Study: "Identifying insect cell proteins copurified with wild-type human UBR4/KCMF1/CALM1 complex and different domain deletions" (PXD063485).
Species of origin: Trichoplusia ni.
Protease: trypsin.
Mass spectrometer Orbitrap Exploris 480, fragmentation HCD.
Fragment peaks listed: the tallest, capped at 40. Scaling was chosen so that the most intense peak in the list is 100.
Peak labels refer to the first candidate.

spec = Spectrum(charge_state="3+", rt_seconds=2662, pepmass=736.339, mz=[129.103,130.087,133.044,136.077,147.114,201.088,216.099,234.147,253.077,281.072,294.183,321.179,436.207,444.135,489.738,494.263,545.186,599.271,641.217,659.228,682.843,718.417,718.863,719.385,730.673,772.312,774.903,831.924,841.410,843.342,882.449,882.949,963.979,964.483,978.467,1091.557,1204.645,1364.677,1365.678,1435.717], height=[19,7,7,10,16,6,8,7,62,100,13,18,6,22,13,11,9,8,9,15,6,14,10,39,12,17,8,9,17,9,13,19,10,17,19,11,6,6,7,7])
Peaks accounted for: 147.114 (y(1)); 234.147 (y(2)); 321.179 (y(3)); 436.207 (y(4)); 599.271 (y(5)); 841.410 (y(7)); 978.467 (y(8)); 489.738 (y(8)++); 1091.557 (y(9)); 1204.645 (y(10)); 1364.677 (y(11)); 682.843 (y(11)++); 1435.717 (y(12)); 774.903 (y(13)++); 831.924 (y(14)++); 882.449 (y(15)++); 963.979 (y(16)++); 281.072 (b(2)); 444.135 (b(3)); 545.186 (b(4)); 659.228 (b(5)); 772.312 (b(6)); 843.342 (b(7)); 129.103 (y(1)-H2O); 130.087 (y(1)-NH3); 641.217 (b(5)-H2O); 253.077 (a(2)); 730.673 (p-NH3+++); 216.099 (TN internal); 133.044 (imm. C(cam)); 136.077 (imm. Y); 882.949 (y(15)++ isotope); 964.483 (y(16)++ isotope); 1365.678 (y(11) isotope)
Assignment: C[Pyro-carbamidomethyl]HYTNIAC[Carbamidomethyl]LLHNKYDSSK [0.75]
Measured neutral mass: 2205.995 Da